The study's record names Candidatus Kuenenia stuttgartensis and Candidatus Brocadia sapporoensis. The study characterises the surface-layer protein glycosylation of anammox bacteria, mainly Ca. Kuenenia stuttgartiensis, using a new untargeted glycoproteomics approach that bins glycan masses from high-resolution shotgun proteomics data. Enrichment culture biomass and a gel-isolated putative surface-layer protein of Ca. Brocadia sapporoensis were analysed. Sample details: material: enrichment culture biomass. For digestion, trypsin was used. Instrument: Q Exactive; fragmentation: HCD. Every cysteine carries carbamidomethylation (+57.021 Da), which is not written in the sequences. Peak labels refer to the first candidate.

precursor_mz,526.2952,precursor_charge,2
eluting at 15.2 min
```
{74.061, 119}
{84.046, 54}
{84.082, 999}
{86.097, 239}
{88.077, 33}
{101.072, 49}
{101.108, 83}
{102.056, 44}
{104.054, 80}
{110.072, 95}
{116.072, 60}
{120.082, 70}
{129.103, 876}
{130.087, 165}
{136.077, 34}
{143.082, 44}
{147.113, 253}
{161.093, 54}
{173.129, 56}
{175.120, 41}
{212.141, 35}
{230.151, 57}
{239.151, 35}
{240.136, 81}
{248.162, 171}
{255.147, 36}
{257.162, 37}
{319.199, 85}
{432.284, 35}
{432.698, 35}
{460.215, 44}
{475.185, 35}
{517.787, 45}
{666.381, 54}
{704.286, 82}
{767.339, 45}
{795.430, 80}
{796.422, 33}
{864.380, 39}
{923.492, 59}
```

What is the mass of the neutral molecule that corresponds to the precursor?
The m/z less the proton mass (1.00728), all multiplied by 2, is 1050.576 Da.

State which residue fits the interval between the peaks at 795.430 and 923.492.
With a residue mass of 128.059, glutamine (Q) matches the gap of 128.062.

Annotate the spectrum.
y1 (147.113), y2 (248.162), y3 (319.199), y4 (432.284), y6 (666.381), y7 (795.430), y8 (923.492), b2 (257.162), y1-H2O (129.103), y1-NH3 (130.087), y2-H2O (230.151), b2-H2O (239.151), b2-NH3 (240.136), a1 (101.108), prec-NH3^2 (517.787), immonium T (74.061), immonium E-H2O (84.046), immonium K-NH3 (84.082), immonium L/I (86.097), immonium Q (101.072), immonium E (102.056), immonium F (120.082)

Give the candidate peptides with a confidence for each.
- KQESFLATK (99%)